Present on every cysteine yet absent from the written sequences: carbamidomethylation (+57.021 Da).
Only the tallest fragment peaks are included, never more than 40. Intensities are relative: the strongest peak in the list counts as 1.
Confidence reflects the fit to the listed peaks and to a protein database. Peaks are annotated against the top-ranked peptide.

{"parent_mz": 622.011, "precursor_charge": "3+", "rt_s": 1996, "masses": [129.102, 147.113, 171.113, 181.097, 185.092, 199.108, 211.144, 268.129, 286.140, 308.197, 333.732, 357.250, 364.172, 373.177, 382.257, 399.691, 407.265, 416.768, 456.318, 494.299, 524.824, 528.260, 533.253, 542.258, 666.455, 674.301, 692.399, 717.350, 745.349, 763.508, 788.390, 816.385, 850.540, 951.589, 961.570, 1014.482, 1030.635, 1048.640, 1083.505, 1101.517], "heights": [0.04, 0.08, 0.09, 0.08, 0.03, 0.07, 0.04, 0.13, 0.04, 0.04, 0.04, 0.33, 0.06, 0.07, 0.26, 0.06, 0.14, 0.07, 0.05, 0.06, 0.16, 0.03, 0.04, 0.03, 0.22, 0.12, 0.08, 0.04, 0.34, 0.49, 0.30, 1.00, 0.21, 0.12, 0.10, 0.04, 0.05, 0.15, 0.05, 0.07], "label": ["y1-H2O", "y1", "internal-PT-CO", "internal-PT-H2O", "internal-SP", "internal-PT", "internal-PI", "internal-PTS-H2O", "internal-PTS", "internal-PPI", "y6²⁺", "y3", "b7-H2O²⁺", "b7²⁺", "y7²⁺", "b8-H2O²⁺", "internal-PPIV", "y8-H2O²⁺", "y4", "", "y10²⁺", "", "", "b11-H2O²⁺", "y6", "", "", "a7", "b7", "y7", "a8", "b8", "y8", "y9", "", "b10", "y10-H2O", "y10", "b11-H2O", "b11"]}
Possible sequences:
  TGRETEAAPTSPPIVPLK	firm, 99%
Formula: C82H138N22O27
Calculated monoisotopic mass: 1863.0102 Da
Explained intensity: 92%
Backbone bonds with an ion: 9 of 17
Order taken from the database: T1-A7, P13-I14, P16-L17

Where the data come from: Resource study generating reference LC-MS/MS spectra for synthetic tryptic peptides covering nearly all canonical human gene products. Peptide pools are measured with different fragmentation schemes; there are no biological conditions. Sample conditions: run type: standard. Fragmentation type: HCD. The sample consists of synthetic peptides.